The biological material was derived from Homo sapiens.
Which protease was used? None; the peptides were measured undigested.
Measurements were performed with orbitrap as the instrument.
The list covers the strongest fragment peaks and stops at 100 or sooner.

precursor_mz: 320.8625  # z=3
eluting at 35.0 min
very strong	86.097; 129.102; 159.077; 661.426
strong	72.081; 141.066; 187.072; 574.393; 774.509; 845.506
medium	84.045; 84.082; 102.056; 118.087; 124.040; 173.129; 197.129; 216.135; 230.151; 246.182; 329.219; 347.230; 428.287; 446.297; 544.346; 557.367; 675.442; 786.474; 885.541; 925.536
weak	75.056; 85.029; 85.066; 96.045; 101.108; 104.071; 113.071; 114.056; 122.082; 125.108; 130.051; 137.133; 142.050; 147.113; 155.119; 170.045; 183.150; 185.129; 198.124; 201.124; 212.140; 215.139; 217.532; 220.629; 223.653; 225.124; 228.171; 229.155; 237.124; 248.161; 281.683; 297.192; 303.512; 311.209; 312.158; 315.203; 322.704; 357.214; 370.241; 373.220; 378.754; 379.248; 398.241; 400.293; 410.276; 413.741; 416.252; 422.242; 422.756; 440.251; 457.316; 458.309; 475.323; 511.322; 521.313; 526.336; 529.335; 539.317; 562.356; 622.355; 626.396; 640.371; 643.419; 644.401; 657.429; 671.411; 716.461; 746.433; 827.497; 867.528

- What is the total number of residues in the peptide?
  Number of residues: 9.

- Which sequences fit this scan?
  GELSKVTKV (secure)

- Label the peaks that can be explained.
  imm(V) 72.081, imm(E-H2O) 84.045, imm(K-NH3) 84.082, imm(L/I) 86.097, imm(K) 101.108, imm(E) 102.056, y1 118.087, a2 159.077, LS-CO internal 173.129, b2 187.072, SK-H2O internal 198.124, LS internal 201.124, TK-H2O internal 212.140, y4-NH3²⁺ 215.139, SK internal 216.135, y4²⁺ 223.653, y2-H2O 228.171, y2-NH3 229.155, TK internal 230.151, y2 246.182, SKV-H2O internal 297.192, SKV internal 315.203, y6-NH3²⁺ 322.704, y3-H2O 329.219, y3 347.230, y7-H2O²⁺ 378.754, y7-NH3²⁺ 379.248, b8-NH3²⁺ 413.741, SKVT internal 416.252, y4-H2O 428.287, y4 446.297, KVTK internal 457.316, y5-NH3 557.367, y5 574.393, y6-H2O 643.419, y6-NH3 644.401, y6 661.426, y7 774.509, y8-H2O 885.541

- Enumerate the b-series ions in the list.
  b2.